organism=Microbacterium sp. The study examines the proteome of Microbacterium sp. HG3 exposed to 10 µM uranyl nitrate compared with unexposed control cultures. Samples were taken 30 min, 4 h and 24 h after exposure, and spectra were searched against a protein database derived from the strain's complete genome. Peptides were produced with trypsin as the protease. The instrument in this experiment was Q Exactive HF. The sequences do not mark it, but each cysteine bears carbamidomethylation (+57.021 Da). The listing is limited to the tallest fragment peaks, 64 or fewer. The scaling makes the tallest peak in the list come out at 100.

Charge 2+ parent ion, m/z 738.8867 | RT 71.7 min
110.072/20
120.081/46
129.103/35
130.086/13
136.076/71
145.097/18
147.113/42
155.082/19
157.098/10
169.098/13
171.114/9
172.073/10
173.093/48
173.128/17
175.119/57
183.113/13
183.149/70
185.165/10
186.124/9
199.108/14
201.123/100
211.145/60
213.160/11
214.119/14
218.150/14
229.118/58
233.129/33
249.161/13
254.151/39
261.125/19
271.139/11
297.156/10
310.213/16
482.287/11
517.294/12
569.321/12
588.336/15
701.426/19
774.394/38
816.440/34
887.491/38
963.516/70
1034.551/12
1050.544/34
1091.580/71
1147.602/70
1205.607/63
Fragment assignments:
m/z 120.081: Imm-F
m/z 129.103: y1-18
m/z 130.086: y1-17
m/z 145.097: a2
m/z 147.113: y1
m/z 155.082: b2-18
m/z 173.093: b2
m/z 254.151: b3-18
m/z 271.139: internal-VNG
m/z 517.294: y4
m/z 588.336: y5
m/z 701.426: y6
m/z 816.440: y7
m/z 963.516: y8
m/z 1034.551: y9
m/z 1091.580: y10
m/z 1205.607: y11
Shortlist:
1. ATVNGAFDLAQLEK | 0.99
Mods: none; Chemical formula: C65H105N17O22; Theoretical neutral mass: 1475.7620 Da; Precursor error: -2.1 ppm; Neutral mass: 1475.759 Da; Order not shown by the fragments: A1-T2, Q11-E13